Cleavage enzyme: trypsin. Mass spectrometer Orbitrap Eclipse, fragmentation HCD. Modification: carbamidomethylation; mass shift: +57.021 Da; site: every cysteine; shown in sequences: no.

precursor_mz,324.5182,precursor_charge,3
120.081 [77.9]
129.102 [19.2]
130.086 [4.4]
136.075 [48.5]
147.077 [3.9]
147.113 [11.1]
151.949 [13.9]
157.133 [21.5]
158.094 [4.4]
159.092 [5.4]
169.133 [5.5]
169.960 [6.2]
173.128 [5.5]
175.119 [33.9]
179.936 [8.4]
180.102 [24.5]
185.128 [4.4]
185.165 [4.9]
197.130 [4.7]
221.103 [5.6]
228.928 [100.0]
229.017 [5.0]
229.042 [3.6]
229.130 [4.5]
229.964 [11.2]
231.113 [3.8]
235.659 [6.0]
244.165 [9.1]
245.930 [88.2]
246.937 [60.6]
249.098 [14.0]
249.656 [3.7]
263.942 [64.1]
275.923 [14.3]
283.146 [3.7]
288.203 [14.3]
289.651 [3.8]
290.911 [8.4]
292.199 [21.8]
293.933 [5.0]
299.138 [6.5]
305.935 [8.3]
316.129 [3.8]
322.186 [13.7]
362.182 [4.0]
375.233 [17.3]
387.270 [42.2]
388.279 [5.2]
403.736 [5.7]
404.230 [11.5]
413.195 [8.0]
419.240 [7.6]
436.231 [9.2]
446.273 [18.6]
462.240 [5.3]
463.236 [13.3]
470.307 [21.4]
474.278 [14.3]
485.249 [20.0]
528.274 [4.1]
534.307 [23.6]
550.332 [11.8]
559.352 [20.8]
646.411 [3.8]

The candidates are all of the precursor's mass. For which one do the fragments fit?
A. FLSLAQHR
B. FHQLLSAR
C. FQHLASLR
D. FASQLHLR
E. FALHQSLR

C

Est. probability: 98%
Peak identities: immonium F = 120.081; y1 = 175.119; y5 = 559.352; y4 = 446.273; y3 = 375.233; y2 = 288.203; internal HLA = 322.186; y7-NH3^2+ = 404.230; b3 = 413.195; y7-H2O^2+ = 403.736; y1-NH3 = 158.094